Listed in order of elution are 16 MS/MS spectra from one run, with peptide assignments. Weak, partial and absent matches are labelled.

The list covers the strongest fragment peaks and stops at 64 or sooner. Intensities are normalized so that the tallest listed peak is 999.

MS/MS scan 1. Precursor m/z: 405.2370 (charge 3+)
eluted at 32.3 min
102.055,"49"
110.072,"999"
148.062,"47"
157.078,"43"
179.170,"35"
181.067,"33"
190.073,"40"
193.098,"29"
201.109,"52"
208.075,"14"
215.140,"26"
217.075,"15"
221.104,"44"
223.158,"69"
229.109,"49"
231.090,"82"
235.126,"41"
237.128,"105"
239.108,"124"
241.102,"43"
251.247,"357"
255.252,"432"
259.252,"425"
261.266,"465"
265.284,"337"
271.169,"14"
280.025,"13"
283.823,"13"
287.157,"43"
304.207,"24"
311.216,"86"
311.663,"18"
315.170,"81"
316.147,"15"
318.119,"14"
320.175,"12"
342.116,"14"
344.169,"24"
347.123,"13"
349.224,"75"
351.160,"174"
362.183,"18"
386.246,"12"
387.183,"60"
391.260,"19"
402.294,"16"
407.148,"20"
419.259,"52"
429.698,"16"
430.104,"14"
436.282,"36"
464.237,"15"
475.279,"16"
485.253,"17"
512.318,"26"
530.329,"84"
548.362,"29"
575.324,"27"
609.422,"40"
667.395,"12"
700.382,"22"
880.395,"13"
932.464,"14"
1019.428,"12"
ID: none found

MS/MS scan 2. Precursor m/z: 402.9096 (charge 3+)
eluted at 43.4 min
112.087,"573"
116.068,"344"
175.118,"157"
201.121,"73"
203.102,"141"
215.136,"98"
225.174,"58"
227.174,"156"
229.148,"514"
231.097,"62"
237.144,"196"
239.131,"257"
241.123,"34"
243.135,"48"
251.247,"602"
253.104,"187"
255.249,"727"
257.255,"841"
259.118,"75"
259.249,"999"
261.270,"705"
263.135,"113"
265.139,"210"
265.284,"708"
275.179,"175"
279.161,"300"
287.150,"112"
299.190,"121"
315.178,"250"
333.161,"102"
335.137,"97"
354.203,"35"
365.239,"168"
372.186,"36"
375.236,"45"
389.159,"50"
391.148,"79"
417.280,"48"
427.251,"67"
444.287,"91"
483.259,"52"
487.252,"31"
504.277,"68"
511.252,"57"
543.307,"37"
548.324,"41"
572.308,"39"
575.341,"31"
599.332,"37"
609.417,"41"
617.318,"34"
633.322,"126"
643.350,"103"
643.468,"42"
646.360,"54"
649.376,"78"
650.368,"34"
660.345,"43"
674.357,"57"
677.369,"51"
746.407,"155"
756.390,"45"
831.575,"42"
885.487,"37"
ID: (tmtpro)-RLEEVTR
Match confidence: 85%
Interpreted peaks: 175.118 is y1, 375.236 is y3, 504.277 is y4, 633.322 is y5, 746.407 is y6, 487.252 is y4-NH3, 112.087 is immonium R-NH3

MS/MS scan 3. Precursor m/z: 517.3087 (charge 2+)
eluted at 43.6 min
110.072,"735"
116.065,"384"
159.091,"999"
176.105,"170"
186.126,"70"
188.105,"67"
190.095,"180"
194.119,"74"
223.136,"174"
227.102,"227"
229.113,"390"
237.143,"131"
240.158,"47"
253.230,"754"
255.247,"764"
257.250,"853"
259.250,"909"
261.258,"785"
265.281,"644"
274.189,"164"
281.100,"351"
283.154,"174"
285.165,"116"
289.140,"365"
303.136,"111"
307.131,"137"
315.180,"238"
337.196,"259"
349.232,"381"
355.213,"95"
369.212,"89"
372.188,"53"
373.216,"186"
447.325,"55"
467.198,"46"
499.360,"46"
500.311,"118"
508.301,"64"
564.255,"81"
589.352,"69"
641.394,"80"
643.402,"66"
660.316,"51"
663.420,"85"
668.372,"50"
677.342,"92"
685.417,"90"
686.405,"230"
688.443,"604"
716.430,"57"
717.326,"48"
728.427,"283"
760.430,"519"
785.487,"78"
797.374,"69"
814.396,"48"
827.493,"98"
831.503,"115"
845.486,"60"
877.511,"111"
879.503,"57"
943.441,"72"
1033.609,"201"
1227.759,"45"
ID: none found

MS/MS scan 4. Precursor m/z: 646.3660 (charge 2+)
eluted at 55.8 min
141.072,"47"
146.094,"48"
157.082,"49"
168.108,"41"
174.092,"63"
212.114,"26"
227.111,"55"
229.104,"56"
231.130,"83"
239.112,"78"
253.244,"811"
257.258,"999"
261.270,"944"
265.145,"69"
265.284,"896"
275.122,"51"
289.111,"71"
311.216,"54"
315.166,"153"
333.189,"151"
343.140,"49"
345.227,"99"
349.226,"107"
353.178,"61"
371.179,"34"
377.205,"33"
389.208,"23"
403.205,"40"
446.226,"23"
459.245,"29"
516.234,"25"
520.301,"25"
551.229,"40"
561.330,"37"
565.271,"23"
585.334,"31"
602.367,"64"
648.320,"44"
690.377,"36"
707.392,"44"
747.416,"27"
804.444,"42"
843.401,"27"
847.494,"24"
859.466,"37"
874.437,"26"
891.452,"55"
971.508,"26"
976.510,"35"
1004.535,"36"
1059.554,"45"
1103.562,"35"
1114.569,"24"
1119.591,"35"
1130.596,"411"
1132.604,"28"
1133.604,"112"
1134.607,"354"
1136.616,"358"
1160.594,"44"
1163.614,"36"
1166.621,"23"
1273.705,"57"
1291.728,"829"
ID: (tmtpro)-QQELNSLR
Match confidence: 35%
Interpreted peaks: 602.367 is y5, 859.466 is y7, 561.330 is b2, 690.377 is b3, 1004.535 is b6, 585.334 is y5-NH3, 1291.728 is parent

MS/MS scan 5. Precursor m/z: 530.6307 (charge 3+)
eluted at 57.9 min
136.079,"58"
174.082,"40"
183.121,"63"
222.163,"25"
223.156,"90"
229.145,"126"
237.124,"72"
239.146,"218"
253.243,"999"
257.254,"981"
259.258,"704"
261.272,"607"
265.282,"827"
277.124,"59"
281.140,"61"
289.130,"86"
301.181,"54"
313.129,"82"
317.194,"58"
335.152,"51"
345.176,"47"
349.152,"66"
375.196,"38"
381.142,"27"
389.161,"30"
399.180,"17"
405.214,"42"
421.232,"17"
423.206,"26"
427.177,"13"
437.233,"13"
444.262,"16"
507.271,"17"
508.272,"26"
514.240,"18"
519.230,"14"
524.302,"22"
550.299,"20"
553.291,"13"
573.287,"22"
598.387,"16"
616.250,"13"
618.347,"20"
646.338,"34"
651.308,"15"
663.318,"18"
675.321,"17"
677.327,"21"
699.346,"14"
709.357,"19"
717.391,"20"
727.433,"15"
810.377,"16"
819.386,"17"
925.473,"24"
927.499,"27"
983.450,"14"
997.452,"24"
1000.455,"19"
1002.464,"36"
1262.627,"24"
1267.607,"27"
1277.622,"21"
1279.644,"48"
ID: unassigned

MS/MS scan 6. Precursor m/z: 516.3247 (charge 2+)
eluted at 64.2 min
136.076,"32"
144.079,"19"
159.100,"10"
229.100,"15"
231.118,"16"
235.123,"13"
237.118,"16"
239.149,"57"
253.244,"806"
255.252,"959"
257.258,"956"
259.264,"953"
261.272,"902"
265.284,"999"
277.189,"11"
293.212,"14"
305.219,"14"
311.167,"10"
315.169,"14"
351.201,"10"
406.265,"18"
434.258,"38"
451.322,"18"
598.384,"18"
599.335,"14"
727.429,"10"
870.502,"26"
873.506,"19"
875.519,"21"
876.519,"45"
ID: unassigned

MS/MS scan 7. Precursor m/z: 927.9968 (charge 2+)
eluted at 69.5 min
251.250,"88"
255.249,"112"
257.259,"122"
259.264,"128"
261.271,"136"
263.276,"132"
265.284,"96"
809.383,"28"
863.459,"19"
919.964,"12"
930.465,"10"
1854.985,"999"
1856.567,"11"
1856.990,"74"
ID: (tmtpro)-EGGTC(cam)PGPSGSLK(tmtpro)
Match confidence: 60%
Interpreted peaks: 809.383 is b5, 1854.985 is parent

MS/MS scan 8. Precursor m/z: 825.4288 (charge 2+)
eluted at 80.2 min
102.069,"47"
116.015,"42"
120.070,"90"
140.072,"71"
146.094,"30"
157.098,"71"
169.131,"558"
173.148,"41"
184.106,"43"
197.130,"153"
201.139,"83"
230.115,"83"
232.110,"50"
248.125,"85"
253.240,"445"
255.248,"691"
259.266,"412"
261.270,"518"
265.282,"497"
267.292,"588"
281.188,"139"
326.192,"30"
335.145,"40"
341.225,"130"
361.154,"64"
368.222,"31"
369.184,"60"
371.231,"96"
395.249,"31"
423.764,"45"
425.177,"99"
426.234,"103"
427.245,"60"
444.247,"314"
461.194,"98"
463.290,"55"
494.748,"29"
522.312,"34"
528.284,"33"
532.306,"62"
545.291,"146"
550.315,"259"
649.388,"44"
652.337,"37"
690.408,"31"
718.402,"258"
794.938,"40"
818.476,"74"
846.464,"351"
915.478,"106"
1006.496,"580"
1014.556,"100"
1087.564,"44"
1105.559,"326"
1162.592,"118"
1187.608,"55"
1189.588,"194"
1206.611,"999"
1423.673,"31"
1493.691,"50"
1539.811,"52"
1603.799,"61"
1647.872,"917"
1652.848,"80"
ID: not identified

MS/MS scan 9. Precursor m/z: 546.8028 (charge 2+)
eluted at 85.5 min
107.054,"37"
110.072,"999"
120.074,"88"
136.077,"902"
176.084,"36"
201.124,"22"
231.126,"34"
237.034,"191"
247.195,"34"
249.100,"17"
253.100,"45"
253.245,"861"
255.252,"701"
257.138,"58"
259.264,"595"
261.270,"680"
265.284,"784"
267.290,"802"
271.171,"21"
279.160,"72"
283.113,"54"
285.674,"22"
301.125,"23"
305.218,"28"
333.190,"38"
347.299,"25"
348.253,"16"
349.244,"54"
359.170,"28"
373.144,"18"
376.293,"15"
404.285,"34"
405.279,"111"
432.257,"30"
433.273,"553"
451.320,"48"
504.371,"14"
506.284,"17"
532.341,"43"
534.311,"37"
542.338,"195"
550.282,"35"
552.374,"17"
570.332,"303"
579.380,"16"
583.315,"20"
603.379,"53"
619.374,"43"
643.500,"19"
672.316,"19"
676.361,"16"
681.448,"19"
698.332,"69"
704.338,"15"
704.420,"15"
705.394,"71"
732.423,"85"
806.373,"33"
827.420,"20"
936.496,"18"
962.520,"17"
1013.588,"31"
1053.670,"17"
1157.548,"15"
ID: unknown

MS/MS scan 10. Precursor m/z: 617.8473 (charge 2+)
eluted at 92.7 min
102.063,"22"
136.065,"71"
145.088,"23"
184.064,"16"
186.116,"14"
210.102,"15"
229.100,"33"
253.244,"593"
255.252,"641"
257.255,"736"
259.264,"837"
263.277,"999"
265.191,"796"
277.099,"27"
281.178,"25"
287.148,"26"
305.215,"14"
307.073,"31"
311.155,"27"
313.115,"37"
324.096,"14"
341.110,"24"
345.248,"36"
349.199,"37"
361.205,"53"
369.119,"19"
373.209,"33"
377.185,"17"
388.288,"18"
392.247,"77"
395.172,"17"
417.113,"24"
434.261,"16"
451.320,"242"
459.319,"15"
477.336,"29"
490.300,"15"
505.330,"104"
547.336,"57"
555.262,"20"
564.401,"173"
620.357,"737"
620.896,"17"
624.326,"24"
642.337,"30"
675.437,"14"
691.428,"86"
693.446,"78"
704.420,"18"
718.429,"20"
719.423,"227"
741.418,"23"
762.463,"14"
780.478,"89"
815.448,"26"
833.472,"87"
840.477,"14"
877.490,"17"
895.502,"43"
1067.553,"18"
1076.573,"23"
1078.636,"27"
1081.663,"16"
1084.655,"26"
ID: unidentified

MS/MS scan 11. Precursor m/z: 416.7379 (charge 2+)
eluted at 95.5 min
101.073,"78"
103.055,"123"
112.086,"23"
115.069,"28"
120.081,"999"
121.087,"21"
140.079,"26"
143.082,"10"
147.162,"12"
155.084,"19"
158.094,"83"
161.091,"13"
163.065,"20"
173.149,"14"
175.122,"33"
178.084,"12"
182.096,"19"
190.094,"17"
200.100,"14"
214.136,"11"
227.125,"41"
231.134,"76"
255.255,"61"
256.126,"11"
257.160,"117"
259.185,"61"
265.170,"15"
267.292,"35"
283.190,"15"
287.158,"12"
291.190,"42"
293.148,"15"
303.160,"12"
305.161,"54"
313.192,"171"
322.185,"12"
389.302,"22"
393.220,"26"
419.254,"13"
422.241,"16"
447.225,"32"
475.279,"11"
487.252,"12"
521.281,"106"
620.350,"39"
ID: (ac)-AVVGAAFR
Match confidence: 65%
Interpreted peaks: 175.122 is y1, 322.185 is y2, 393.220 is y3, 521.281 is y5, 620.350 is y6, 158.094 is y1-NH3, 305.161 is y2-NH3, 422.241 is b5-H2O, 143.082 is internal AA, 200.100 is internal GAA, 112.086 is immonium R-NH3, 120.081 is immonium F

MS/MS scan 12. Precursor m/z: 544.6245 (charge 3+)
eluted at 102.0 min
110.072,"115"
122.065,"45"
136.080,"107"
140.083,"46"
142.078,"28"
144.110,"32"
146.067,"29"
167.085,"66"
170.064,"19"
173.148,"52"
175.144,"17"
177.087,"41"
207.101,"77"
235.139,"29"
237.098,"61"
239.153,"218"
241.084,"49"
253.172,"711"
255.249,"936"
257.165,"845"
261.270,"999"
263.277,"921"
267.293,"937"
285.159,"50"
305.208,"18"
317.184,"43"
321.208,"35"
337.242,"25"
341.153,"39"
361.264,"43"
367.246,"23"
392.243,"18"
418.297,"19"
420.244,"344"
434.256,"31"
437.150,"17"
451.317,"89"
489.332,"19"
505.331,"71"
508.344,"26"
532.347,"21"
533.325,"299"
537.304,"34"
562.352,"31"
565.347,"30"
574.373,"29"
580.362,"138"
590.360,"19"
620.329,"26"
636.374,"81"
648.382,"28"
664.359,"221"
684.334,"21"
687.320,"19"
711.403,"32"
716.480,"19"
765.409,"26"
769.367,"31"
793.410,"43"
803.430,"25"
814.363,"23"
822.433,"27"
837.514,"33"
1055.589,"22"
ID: (tmtpro)-DIMEQMEK(tmtpro)
Match confidence: 95%
Interpreted peaks: 451.317 is y1, 580.362 is y2, 711.403 is y3, 420.244 is b1, 533.325 is b2, 664.359 is b3, 793.410 is b4, 562.352 is y2-H2O, 822.433 is y4-NH3, 392.243 is a1, 505.331 is a2, 636.374 is a3, 765.409 is a4

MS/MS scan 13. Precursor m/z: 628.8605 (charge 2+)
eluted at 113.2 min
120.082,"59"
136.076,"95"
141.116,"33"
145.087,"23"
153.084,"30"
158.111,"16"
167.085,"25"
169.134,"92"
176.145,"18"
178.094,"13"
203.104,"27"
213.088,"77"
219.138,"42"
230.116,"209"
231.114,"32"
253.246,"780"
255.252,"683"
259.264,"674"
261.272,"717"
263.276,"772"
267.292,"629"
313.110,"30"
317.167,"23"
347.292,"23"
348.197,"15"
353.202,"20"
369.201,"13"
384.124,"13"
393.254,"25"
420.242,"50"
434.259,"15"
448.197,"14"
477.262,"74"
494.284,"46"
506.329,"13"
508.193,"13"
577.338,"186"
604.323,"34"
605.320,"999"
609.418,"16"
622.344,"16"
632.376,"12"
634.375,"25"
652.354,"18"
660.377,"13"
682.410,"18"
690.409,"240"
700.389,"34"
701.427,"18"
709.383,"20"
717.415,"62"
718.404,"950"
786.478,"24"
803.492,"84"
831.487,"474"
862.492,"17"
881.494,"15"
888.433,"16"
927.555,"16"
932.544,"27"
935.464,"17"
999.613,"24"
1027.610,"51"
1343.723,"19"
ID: no peptide assigned

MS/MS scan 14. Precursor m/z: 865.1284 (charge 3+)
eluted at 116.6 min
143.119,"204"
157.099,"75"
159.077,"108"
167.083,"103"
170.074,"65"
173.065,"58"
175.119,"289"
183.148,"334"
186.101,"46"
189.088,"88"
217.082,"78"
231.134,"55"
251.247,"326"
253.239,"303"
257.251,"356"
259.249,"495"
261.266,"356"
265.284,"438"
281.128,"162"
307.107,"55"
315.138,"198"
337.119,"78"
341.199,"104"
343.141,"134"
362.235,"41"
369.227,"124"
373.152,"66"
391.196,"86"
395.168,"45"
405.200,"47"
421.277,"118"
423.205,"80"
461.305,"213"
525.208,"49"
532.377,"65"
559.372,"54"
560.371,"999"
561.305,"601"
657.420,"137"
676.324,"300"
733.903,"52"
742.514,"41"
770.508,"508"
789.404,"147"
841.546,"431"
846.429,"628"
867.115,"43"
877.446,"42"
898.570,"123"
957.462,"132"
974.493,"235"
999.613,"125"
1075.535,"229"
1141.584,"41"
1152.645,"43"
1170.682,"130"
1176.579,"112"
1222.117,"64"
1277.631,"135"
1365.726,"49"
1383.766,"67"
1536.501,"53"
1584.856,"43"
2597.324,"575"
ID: none found

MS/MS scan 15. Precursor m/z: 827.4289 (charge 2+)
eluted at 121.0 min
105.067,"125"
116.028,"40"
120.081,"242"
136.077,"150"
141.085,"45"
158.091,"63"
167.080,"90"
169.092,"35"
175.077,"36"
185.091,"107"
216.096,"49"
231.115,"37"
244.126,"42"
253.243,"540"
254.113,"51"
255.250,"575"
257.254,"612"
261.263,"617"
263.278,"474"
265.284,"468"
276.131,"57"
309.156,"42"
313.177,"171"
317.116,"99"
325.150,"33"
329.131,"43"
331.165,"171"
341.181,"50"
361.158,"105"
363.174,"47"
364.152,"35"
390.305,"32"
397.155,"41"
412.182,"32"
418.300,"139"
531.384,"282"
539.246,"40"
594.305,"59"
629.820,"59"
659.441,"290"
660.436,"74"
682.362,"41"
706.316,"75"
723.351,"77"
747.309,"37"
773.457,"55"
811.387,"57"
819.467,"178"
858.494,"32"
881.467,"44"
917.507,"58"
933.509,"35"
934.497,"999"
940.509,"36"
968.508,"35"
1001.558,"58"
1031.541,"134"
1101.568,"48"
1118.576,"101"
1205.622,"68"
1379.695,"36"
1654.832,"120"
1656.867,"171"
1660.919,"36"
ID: none found

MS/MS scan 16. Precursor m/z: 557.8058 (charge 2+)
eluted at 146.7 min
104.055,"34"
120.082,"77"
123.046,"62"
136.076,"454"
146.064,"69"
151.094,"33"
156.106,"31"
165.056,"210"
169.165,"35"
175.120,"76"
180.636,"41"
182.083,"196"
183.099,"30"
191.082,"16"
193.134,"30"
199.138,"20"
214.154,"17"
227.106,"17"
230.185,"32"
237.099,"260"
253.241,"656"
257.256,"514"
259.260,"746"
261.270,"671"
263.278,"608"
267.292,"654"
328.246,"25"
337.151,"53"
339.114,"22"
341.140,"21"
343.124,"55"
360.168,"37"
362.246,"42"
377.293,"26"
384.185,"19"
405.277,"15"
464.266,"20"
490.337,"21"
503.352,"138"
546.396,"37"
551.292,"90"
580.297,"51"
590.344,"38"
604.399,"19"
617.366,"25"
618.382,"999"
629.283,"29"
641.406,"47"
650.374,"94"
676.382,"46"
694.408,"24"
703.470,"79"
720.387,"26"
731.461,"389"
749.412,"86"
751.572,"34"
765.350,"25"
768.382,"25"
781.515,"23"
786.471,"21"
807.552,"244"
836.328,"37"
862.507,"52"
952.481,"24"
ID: none found

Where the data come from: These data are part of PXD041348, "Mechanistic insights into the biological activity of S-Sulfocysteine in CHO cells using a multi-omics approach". Species sampled: Cricetulus griseus. The sample: run type: fraction series; strain: CHO-K1 GS; material: cells; extract: tryptic peptides, high pH reversed-phase fraction; fraction: fraction 2. The peptides come from proteins digested with trypsin. Data were collected on timsTOF Pro.